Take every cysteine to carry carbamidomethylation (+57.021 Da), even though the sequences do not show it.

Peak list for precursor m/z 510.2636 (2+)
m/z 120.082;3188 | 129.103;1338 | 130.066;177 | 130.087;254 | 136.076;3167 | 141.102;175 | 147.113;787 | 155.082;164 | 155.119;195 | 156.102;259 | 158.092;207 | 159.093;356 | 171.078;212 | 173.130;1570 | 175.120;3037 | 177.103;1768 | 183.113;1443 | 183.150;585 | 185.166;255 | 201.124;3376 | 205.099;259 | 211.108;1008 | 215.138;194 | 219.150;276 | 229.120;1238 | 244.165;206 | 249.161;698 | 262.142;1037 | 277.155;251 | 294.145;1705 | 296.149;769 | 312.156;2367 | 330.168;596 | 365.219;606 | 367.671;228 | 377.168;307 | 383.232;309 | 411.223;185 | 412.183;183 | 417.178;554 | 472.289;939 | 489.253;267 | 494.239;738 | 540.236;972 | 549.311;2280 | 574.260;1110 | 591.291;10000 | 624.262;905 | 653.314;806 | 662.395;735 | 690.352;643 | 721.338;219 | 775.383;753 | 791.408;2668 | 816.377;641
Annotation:
ion	m/z
imm(F)	120.082
internal PG	155.082
y1-NH3	158.092
y1	175.120
internal GF-CO	177.103
a2	201.124
internal GF	205.099
b2-H2O	211.108
b2	229.120
y5++	296.149
b3-H2O	312.156
b3	330.168
b4-H2O	411.223
internal PGFD	417.178
y4	494.239
y5-NH3	574.260
y5	591.291
y7	791.408
Proposed peptides:
1. EVTVPGFDR, 0.99
Mass error: +4.2 ppm; Cleavages seen: 5 of 8; Order taken from the database: E1-V2, G6-D8

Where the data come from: Derived from Arabidopsis thaliana. Experimental condition: strain: Col-0; genotype: wild type; material: seedlings (cotyledons); treatment: none (no lincomycin); time: 6 days after sowing; extract: soluble protein fraction. The digestion used trypsin. The peptides were measured on Q Exactive.